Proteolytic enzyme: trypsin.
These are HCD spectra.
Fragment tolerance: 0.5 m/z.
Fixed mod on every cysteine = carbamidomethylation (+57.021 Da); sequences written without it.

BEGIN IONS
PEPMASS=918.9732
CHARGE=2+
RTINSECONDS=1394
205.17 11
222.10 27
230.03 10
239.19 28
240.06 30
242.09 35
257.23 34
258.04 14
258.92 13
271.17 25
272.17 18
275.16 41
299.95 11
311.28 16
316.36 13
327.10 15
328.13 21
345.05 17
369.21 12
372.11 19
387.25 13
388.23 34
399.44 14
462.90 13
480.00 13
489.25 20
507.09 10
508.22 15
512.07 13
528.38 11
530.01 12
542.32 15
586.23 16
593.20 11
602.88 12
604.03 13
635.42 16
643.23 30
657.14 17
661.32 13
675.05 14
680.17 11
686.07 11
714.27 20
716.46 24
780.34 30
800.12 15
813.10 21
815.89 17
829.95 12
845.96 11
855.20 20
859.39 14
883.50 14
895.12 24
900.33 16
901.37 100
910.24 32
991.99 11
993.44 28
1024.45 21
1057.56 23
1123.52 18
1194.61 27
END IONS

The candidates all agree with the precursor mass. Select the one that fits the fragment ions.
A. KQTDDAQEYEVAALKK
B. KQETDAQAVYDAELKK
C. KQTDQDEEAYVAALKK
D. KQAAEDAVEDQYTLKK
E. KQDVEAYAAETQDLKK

D - KQAAEDAVEDQYTLKK. The b and y ion matches total 6 for A, 5 for B, 7 for C, 20 for D and 7 for E.

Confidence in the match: high
Interpreted peaks:
m/z 275.16: y2
m/z 388.23: y3
m/z 489.25: y4
m/z 780.34: y6
m/z 1024.45: y8
m/z 1123.52: y9
m/z 1194.61: y10
m/z 328.13: b3
m/z 643.23: b6
m/z 714.27: b7
m/z 1057.56: b10
m/z 240.06: b2-NH3
m/z 257.23: b2 or y2-H2O
m/z 845.96: b15^2 or y15-H2O^2
m/z 910.24: precursor-H2O^2